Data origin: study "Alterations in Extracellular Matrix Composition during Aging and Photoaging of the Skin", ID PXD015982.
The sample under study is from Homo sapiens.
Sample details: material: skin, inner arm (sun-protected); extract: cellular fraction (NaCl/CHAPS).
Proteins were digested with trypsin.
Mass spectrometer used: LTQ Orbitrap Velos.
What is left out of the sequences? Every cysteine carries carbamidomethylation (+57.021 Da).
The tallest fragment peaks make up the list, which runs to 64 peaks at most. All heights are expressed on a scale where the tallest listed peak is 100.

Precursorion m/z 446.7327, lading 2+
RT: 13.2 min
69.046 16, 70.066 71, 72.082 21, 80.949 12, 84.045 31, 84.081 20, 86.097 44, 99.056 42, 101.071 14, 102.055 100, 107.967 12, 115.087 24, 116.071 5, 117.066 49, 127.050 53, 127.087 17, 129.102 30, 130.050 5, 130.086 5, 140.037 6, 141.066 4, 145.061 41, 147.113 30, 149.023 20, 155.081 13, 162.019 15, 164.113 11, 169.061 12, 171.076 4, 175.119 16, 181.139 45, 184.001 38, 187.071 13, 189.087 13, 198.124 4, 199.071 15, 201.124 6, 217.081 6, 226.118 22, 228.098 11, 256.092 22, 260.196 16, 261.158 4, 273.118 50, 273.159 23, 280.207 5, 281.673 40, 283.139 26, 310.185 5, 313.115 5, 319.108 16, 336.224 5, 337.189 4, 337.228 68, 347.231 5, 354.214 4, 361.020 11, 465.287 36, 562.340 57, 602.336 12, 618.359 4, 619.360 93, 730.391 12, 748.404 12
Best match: GSEGPQGVR(+6) (99%)
PTMs: a heavy SILAC label on R9 | Monoisotopic mass: 891.4506 Da | Intensity explained: 67% | Bonds covered: 7 of 8 | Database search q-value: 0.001 | Protein: Collagen alpha-1(I) chain (COL1A1, P02452) | Position in protein: 362-370 | Species: Homo sapiens | Neutral mass: 891.451 Da | Order not shown by the fragments: G1-S2
Interpreted peaks: 181.139 is y1; 280.207 is y2; 337.228 is y3; 465.287 is y4; 562.340 is y5; 281.673 is y5++; 619.360 is y6; 310.185 is y6++; 748.404 is y7; 145.061 is b2; 164.113 is y1-NH3; 273.159 is y5-NH3++; 602.336 is y6-NH3; 730.391 is y7-H2O; 127.050 is b2-H2O; 256.092 is b3-H2O; 313.115 is b4-H2O; 117.066 is a2; 127.087 is GP-CO internal; 155.081 is GP internal; 169.061 is EG-H2O internal; 187.071 is EG internal; 189.087 is SE-CO internal; 198.124 is PQ-CO internal; 199.071 is SE-H2O internal; 217.081 is SE internal; 226.118 is PQ internal; 283.139 is GPQ internal; 70.066 is immonium P; 72.082 is immonium V; 84.045 is immonium E-H2O; 101.071 is immonium Q; 102.055 is immonium E